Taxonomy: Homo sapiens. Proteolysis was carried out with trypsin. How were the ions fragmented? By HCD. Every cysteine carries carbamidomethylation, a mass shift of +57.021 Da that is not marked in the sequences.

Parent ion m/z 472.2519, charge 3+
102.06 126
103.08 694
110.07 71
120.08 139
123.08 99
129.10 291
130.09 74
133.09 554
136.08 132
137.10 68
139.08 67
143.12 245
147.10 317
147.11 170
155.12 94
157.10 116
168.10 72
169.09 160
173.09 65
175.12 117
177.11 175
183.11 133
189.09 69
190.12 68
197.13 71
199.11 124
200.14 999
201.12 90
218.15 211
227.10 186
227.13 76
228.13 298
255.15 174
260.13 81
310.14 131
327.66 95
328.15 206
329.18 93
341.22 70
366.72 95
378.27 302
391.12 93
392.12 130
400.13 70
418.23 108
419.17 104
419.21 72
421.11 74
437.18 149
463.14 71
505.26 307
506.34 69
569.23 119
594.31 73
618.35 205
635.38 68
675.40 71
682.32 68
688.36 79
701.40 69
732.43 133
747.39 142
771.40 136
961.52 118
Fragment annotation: 147.11 -> y1 +K; 218.15 -> y2 +A; 418.23 -> y4 +AE; 505.26 -> y5 +S; 618.35 -> y6 +L; 747.39 -> y7 +E; 961.52 -> y9 +TL; 594.31 -> y11++ +PE; 228.13 -> b2 +NI; 129.10 -> y1-H2O; 130.09 -> y1-NH3; 201.12 -> y2-NH3; 329.18 -> y3-H2O; 200.14 -> a2; 310.14 -> PET-H2O internal; 328.15 -> PET internal; 102.06 -> imm E
What it could be:
- NIPETLELSAEAK, 99%
Mods: none
Molecular formula: C61H103N15O23
Intensity explained: 37%
Cleavages seen: 8 of 12
Taxon: Homo sapiens
Neutral mass: 1413.734 Da
Stretches of unproven order: N1-I2, P3-E4, T5-L6, A10-E11